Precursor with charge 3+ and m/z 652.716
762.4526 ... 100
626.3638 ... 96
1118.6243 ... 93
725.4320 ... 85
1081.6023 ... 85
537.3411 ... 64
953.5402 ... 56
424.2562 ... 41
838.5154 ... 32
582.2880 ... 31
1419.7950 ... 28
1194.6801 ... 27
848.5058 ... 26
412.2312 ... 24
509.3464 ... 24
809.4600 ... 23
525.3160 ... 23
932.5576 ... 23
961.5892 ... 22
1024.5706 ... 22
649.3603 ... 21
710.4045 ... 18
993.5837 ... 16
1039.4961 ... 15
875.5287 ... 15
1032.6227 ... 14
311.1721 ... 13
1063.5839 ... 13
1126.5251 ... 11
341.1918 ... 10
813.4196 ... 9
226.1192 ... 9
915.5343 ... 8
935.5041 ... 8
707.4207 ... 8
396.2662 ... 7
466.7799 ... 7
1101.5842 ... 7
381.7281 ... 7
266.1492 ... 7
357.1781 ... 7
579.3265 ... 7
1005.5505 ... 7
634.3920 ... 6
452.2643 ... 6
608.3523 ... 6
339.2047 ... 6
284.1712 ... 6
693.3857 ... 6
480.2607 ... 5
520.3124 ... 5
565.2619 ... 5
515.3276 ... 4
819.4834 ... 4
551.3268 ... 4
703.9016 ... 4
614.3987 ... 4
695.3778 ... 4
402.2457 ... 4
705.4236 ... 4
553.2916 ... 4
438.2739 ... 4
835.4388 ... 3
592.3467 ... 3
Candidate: IPVNIPQLGADLVTIAGHK
Estimated probability: 0.75
Could also be: PIVNIPQLGADLVTIAGHK - 0.25
The order of two neighbouring residues is in doubt.
Assignments for the leading candidate:
int. PQ	226.12
y2	284.17
int. PVN	311.17
int. IPQ	339.20
y3	341.19
int. LGAD	357.18
y4	412.23
b4	424.26
a5	509.35
b5-NH3	520.31
y5	525.32
b5	537.34
int. PQLGAD	582.29
y6-H2O	608.35
y6	626.36
b6	634.39
y7-H2O	707.42
y14^2+	710.40
y7	725.43
b7	762.45
y8	838.52
b8	875.53
b9-NH3	915.53
b9	932.56
y9	953.54
y10	1024.57
y11-H2O	1063.58
y11	1081.60
b11-NH3	1101.58
b11	1118.62
y12	1194.68
y14	1419.80

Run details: The study covers Homo sapiens and Toxoplasma gondii RH. Conditions of this sample: strain: RH AP2XII-1 mAID / AP2XI-2 mAID; material: infected human foreskin fibroblast cells; genotype: AP2XII-1 and AP2XI-2 conditional double knockdown (auxin-inducible degron); treatment: indole-3-acetic acid (AP2 depletion); time: 48 h; medium: DMEM with 10% fetal bovine serum. The protein sample was treated with trypsin for digestion. Spectrometer: Q Exactive HF.